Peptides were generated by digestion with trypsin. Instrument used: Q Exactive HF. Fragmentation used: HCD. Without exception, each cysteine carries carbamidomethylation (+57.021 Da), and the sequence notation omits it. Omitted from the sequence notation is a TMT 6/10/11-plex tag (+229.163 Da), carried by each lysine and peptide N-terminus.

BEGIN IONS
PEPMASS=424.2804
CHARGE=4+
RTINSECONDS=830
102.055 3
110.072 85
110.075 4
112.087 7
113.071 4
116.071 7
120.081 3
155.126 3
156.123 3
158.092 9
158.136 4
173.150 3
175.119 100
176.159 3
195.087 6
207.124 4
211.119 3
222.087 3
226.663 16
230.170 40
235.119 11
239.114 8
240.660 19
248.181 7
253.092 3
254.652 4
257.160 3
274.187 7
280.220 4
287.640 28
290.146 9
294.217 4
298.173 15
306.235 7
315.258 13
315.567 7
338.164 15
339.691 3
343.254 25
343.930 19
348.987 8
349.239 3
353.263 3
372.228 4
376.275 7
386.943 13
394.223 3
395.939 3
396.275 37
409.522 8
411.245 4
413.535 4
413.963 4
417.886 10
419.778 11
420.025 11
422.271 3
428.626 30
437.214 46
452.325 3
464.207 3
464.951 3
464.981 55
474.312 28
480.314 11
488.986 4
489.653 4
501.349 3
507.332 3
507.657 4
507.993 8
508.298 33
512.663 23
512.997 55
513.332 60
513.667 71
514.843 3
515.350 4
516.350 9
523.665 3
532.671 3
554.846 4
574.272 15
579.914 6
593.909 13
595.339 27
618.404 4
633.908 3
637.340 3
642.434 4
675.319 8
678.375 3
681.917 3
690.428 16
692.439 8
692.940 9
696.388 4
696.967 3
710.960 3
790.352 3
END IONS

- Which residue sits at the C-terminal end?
  R (arginine).

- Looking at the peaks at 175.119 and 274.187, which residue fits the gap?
  The match is valine (V): gap 99.068, residue mass 99.068.

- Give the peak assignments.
  y1	175.119
y2	274.187
y3	411.245
y4	508.298
y4^2+	254.652
y5	637.340
b1^2+	294.217
b2^3+	315.567
b3^3+	353.263
b4^2+	593.909
b4^3+	396.275
b5^2+	642.434
b5^3+	428.626
b6^2+	710.960
b6^3+	474.312
b7^3+	507.332
y1-NH3	158.092
y2-NH3	257.160
y3-NH3	394.223
precursor-H2O^4+	419.778
precursor-NH3^4+	420.025
immonium E	102.055
immonium H	110.072
immonium R-NH3	112.087
cleaved tag	230.170

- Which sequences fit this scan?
  KKIEPHVR - 99%

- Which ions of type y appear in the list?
  y1, y2, y3, y4 and y5.